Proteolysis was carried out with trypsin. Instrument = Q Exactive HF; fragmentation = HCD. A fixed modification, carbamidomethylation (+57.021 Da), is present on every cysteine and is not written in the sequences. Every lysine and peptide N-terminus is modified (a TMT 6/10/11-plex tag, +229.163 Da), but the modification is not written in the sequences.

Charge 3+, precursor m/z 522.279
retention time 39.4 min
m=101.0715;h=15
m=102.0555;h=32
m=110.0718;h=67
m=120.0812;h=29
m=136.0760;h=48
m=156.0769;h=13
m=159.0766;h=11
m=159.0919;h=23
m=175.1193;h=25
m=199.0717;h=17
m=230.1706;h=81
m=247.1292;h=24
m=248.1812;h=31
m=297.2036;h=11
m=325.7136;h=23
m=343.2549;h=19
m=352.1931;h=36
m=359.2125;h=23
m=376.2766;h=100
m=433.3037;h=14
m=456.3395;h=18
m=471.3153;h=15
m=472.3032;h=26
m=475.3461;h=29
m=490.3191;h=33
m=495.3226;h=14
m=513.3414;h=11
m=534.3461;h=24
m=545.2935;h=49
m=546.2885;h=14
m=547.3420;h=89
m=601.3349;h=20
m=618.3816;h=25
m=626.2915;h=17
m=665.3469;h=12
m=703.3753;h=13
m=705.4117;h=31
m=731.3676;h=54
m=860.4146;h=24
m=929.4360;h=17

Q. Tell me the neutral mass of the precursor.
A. The calculation (m/z − 1.00728) × 3 returns 1563.815 Da.

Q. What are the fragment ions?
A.
102.0555  imm(E)
159.0766  internal-SA
159.0919  imm(W)
230.1706  cleaved tag
359.2125  b1
376.2766  y1
490.3191  y2
545.2935  b2
547.3420  y3
618.3816  y4
703.3753  a3
705.4117  y5
731.3676  b3
860.4146  b4
929.4360  b5-18

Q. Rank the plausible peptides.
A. EWWESAGNK
Reliability: very strong, 99%

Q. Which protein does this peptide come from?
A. ARFGEF family member 3 (Arfgef3, A0A8I5ZMK5), residues 1998 to 2006; it is shared, with other genes numbering 1.

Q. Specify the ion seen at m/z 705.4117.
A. m/z 705.4117 is labelled y5, which refers to the last 5 residues (SAGNK), charge 1+.